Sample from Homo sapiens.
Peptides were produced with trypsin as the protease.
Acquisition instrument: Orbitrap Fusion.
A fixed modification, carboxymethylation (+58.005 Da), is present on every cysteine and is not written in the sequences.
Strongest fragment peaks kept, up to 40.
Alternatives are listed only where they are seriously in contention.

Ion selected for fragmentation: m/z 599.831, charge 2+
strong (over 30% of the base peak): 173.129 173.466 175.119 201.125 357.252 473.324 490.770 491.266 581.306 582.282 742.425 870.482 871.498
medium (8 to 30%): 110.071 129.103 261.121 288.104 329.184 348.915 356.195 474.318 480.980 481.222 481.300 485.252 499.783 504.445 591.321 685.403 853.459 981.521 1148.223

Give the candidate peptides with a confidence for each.
* SLQQGPDGLRK (0.99)

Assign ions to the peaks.
742.425 y7 | 173.129 a2 | 870.482 y8 | 491.266 y9-NH3²⁺ | 473.324 y4 | 201.125 b2 | 490.770 y9-H2O²⁺ | 685.403 y6 | 981.521 y9-NH3 | 853.459 y8-NH3 | 129.103 y1-H2O | 329.184 b3 | 591.321 precursor-NH3²⁺

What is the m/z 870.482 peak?
At m/z 870.482: y8, corresponding to the last 8 residues (QGPDGLRK), charge 1+.

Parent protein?
TRIO and F-actin-binding protein (TRIOBP, Q9H2D6), residues 2179 to 2189.